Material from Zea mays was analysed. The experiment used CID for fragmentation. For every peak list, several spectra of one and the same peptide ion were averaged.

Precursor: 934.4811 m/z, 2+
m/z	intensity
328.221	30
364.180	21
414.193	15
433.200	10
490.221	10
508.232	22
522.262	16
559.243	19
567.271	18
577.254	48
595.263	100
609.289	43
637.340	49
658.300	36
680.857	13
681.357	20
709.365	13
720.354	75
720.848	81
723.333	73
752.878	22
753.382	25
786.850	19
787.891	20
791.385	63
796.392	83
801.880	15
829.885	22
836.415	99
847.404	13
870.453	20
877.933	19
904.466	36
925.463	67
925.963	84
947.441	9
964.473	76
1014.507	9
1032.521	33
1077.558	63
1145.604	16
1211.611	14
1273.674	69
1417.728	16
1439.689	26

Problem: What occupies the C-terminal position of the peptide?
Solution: Lysine (K)

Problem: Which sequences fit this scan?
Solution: LYSSGSPVLQLNSNNFK
Certainty: almost certain, 99%
Runners-up: nothing close

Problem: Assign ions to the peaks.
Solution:
364.180,b3
433.200,b4-H2O
490.221,b5-H2O
508.232,b5
522.262,y4
567.271,a6
577.254,b6-H2O
595.263,b6
609.289,y5
637.340,y11²⁺
680.857,y12²⁺
681.357,y12²⁺ isotope
709.365,y13²⁺
723.333,y6
752.878,y14²⁺
753.382,y14²⁺ isotope
787.891,y15-NH3²⁺
791.385,b8
796.392,y15²⁺
836.415,y7
877.933,y16²⁺
904.466,b9
925.463,precursor-H2O²⁺
925.963,precursor-NH3²⁺
947.441,y8-NH3
964.473,y8
1014.507,b10-H2O
1032.521,b10
1077.558,y9
1145.604,b11
1273.674,y11
1417.728,y13

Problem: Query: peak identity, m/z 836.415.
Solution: The peak at m/z 836.415 is the ion y7, which here means the last 7 residues (LNSNNFK), charge 1+.